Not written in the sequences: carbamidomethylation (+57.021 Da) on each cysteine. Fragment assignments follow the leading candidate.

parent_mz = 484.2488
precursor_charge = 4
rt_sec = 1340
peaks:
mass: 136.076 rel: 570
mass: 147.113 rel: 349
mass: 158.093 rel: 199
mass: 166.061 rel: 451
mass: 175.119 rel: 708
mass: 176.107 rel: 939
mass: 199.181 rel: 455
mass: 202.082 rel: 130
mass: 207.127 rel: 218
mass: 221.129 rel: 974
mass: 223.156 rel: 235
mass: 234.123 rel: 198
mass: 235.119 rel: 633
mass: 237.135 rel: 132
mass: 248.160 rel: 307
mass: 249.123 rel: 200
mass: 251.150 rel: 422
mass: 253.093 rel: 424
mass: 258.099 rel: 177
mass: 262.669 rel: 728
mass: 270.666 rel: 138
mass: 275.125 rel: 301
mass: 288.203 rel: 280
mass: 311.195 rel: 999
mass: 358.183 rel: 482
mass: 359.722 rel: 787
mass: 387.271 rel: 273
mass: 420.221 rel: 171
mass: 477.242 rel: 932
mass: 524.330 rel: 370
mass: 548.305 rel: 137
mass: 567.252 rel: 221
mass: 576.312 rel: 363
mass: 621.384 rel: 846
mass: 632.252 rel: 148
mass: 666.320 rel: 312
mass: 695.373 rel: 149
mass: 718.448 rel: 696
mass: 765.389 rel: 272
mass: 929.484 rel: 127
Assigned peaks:
147.113 → y1
248.160 → y2
548.305 → y5
695.373 → y6
929.484 → y8
251.150 → b4 2+
199.181 → a2
Sequence: IIHHDQNFPHFSNVTK
Posterior probability: 0.85
Monoisotopic mass: 1932.9595 Da
Error: +3.4 ppm
Bond coverage: 6 of 15
Stretches of unproven order: I1-H4, D5-F8, P9-H10, S12-V14

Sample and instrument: The proteins underwent trypsin digestion. Ion dissociation was performed by HCD.